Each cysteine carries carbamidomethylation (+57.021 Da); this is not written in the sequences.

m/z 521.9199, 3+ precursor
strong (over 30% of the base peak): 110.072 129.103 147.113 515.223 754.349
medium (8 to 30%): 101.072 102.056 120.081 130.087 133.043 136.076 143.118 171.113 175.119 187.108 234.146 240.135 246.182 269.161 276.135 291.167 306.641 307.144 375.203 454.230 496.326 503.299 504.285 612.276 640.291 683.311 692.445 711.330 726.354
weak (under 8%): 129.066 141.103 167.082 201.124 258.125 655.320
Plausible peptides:
* RNEDPAAVAGEYGSK (prob. 99%)
Chemical formula: C65H102N20O25
Theoretical neutral mass: 1562.7325 Da
Precursor mass error: +3.4 ppm
Cleavages seen: 10 of 14
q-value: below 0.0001
Order not fixed by the main ion series: R1-D4, G10-E11
Labelled peaks:
147.113,y1
234.146,y2
291.167,y3
454.230,y4
640.291,y6
711.330,y7
515.223,b4
612.276,b5
306.641,b5++
683.311,b6
754.349,b7
129.103,y1-H2O
130.087,y1-NH3
655.320,a6
726.354,a7
101.072,internal AG-CO
129.066,internal AG
143.118,internal AV-CO
171.113,internal AV
240.135,internal PAA
102.056,imm. E
136.076,imm. Y

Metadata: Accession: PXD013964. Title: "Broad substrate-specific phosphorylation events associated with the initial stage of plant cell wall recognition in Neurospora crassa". The sample was taken from Neurospora crassa. Recorded for this sample: strain: FGSC 2489; genotype: wild type; medium: Vogel's salts, pre-grown on 2% sucrose; treatment: cellobiose; dose: 0.5%; time: 2 minute. The protease used was trypsin. MS instrument: Q Exactive.